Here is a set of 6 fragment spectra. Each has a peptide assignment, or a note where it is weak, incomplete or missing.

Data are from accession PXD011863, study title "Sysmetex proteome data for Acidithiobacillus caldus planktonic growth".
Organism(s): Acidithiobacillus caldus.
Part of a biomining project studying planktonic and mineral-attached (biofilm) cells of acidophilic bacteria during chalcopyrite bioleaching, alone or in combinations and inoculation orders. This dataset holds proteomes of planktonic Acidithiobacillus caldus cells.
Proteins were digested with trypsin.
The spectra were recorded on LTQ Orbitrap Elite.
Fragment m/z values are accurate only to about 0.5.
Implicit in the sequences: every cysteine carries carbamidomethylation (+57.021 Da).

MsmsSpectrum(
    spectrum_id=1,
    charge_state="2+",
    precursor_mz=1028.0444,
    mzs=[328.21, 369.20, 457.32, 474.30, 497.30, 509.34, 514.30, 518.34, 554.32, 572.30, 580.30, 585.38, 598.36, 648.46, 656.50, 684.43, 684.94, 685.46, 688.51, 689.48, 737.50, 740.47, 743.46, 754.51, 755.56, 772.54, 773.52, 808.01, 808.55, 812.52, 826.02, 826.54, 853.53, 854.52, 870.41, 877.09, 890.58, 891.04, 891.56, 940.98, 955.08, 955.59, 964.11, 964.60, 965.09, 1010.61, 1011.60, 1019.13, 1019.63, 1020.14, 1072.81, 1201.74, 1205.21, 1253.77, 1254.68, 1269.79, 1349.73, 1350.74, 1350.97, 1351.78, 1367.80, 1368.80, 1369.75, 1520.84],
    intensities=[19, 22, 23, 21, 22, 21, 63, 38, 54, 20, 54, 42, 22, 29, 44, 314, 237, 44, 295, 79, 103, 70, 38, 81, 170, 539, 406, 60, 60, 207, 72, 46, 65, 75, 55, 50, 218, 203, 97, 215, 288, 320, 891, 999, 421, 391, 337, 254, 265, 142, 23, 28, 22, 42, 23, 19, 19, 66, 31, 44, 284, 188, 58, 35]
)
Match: AQLEQQRERLDAVLEEK
Assignment confidence: good, 95%
Modified residues: none
Ion assignments: y4+ 518.34; y6+ 688.51; y10+ 1201.74; y12++ 743.46; b7+ 854.52; b11+ 1367.80; b11++ 684.43; b15++ 890.58; b16++ 955.08; b11-H2O+ 1349.73; b11-NH3+ 1350.74; b13-NH3+ 1520.84; a7+ 826.54; parent-H2O++ 1019.13; y6+ isotope 689.48; b11+ isotope 1368.80

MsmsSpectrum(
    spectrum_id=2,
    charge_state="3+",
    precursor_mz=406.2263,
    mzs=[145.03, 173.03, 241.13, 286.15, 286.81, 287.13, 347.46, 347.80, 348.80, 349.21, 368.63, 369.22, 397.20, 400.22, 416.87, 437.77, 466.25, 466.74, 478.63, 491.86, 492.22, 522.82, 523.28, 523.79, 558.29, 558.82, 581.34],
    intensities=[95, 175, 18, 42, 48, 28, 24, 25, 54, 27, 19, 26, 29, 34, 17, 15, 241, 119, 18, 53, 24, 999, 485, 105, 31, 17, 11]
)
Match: TALGDRVETVR
Assignment confidence: good, 85%
Modified residues: none; Protein match: Chaperone protein HtpG (htpG, A0A1E7YLV1); Protein positions: 518-528; Protein's organism: Acidithiobacillus caldus
Ion assignments: y8++ 466.25; y9++ 522.82; y10++ 558.29; b2+ 173.03; b3+ 286.15; a2+ 145.03

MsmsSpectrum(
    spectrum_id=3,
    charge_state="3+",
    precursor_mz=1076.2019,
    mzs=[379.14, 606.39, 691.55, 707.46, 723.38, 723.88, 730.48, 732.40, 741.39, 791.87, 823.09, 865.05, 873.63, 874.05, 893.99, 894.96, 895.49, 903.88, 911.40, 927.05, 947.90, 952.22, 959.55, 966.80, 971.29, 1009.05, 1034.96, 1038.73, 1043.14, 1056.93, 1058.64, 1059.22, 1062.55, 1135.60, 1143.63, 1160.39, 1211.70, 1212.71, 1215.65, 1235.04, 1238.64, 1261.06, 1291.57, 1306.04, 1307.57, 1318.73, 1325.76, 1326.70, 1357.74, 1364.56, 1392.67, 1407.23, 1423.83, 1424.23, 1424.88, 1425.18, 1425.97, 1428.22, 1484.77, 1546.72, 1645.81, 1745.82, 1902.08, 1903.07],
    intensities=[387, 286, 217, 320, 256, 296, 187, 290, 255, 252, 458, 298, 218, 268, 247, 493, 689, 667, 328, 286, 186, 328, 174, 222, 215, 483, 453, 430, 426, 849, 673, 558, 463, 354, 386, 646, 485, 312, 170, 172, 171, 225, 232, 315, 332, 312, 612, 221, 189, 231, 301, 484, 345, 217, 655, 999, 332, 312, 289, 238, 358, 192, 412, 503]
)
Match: no confident match

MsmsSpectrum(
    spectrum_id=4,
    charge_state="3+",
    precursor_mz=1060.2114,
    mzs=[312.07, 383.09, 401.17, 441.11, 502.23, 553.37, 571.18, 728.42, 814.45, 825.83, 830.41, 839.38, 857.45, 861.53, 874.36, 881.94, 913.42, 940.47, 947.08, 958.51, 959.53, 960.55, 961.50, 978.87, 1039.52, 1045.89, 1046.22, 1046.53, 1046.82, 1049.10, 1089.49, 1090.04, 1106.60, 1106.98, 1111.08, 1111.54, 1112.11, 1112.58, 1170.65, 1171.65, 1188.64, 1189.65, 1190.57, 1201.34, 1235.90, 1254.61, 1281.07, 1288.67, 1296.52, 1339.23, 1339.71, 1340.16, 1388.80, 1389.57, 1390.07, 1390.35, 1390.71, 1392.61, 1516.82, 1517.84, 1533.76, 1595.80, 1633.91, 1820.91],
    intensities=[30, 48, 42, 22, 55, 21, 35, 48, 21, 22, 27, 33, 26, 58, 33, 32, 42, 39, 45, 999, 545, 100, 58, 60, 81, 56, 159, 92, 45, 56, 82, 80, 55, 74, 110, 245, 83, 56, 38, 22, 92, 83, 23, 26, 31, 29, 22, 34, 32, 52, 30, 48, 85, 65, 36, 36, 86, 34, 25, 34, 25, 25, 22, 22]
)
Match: unknown

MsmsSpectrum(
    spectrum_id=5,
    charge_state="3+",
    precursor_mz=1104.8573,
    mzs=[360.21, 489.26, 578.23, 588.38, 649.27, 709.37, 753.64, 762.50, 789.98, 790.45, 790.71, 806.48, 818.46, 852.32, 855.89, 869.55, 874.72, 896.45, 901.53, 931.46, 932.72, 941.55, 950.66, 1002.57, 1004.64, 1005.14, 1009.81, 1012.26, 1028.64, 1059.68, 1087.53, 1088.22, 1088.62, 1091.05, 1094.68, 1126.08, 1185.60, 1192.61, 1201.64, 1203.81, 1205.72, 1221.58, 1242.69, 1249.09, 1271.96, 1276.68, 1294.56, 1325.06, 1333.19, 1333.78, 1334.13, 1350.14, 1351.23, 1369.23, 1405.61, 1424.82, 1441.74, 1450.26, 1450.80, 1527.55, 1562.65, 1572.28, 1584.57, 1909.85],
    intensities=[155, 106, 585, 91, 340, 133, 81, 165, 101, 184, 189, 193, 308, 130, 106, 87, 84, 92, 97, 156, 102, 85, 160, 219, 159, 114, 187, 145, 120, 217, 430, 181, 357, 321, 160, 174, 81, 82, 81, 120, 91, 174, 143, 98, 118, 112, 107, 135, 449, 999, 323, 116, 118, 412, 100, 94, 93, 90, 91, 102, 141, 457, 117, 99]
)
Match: not identified

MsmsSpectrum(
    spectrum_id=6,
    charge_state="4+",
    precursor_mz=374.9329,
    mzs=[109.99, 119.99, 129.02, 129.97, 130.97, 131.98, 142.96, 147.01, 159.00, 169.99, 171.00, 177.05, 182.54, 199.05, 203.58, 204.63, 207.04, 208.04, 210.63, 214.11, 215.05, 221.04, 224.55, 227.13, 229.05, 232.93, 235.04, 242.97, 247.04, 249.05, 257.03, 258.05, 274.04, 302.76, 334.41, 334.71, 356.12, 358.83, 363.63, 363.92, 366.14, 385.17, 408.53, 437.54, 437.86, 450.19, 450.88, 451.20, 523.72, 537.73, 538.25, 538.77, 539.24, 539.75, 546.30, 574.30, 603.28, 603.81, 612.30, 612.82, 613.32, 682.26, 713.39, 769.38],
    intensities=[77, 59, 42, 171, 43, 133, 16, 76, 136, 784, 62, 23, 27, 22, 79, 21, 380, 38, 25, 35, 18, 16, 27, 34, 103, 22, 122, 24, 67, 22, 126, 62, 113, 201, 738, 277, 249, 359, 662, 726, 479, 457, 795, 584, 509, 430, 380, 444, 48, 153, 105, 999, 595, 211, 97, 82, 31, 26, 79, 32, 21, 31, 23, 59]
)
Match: not identified